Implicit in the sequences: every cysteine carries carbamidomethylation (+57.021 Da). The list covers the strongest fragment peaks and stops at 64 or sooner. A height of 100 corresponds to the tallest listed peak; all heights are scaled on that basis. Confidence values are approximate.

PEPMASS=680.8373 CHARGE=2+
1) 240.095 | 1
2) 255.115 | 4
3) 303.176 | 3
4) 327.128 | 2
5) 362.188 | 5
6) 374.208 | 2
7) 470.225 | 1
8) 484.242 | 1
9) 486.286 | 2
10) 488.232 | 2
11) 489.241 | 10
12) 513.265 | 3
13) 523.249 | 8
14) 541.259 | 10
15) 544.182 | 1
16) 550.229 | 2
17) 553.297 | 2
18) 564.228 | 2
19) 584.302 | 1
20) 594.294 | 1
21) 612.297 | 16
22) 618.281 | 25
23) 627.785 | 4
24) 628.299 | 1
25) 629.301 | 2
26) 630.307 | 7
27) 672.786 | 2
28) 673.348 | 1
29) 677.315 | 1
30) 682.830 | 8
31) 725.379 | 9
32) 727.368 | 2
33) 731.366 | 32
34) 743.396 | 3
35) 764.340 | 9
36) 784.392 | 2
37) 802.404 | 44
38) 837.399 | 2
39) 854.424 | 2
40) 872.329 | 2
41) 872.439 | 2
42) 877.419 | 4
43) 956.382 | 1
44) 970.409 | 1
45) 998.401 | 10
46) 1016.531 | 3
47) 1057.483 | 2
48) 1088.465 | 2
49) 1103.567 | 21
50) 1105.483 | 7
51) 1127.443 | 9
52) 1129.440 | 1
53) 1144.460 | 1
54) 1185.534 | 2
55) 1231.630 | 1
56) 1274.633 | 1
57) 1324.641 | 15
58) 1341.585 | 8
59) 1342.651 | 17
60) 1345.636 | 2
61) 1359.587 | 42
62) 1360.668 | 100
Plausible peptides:
* EQSK(hib)ALEDAQR (0.90)
Elemental formula: C55H93N17O23; Calculated monoisotopic mass: 1359.6630 Da; Error: -2.2 ppm; Bonds covered: 9 of 10; Observed mass: 1359.660 Da
Fragment assignments:
303.176 → y2
374.208 → y3
489.241 → y4
618.281 → y5
731.366 → y6
802.404 → y7
1016.531 → y8
1103.567 → y9
1231.630 → y10
630.307 → b5
743.396 → b6
872.439 → b7
784.392 → y7-18
240.095 → b2-18
327.128 → b3-18
541.259 → b4-18
612.297 → b5-18
725.379 → b6-18
854.424 → b7-18
1360.668 → parent

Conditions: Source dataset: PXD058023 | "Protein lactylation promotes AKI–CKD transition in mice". The sample comes from Mus musculus. Recorded for this sample: material: kidney. Proteins were cut into peptides with trypsin. Acquisition instrument: timsTOF Pro. Fragment peaks have been charge-reduced to 1+ wherever their charge could be determined.